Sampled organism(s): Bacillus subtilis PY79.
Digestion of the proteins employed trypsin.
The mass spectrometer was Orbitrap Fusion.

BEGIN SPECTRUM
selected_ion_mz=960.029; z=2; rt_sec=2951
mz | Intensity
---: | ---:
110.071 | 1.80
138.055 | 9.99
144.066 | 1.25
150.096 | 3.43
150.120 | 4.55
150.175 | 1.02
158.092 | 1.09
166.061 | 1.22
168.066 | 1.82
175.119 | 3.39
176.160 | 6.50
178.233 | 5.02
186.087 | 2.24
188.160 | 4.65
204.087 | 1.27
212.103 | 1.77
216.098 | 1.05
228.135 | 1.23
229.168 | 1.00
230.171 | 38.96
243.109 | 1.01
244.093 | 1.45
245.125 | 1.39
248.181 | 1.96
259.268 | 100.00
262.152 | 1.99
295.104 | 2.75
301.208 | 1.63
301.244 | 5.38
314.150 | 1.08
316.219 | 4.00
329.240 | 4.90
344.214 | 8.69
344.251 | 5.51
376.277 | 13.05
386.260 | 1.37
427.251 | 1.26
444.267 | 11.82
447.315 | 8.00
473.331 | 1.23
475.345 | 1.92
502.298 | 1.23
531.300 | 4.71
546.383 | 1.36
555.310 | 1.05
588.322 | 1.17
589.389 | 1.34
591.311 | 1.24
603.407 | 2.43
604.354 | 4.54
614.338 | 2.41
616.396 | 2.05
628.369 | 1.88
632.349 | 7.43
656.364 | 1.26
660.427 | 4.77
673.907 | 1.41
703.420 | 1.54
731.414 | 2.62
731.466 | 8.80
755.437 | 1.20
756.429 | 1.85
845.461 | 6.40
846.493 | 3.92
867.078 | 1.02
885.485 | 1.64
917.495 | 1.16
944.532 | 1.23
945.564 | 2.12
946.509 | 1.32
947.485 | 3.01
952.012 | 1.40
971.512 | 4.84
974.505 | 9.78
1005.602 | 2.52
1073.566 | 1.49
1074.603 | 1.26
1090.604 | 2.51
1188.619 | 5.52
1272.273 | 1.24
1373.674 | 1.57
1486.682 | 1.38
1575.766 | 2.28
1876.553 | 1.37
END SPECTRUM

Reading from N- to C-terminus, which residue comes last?
K, lysine.

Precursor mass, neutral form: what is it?
Neutral mass = 2 × (m/z − 1.00728) = 1918.043 Da.

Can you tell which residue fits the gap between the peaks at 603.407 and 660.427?
Here the gap is 57.020, a match for glycine (G) with its residue mass of 57.021.

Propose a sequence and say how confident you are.
1. [TMT6plex]-VDSTVNEVN[Deamidated]AGGVAK[TMT6plex] | 99%

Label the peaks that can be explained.
ion	m/z
y1	376.28
y2	447.32
y3	546.38
y4	603.41
y5	660.43
y6	731.47
y7	846.49
y8	945.56
y9	1074.60
b1	329.24
b2	444.27
b3	531.30
b4	632.35
b5	731.41
b6	845.46
b7	974.51
b8	1073.57
b12	1373.67
b4-H2O	614.34
a1	301.24
a4	604.35
a5	703.42
a7	946.51
internal AGG	186.09
internal GVA	228.14
internal N[Deamidated]AG	244.09
tag ion	230.17

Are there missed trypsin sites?
No, none.

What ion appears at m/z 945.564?
m/z 945.564 is assigned as y8, that is, the last 8 residues (VNAGGVAK), charge 1+.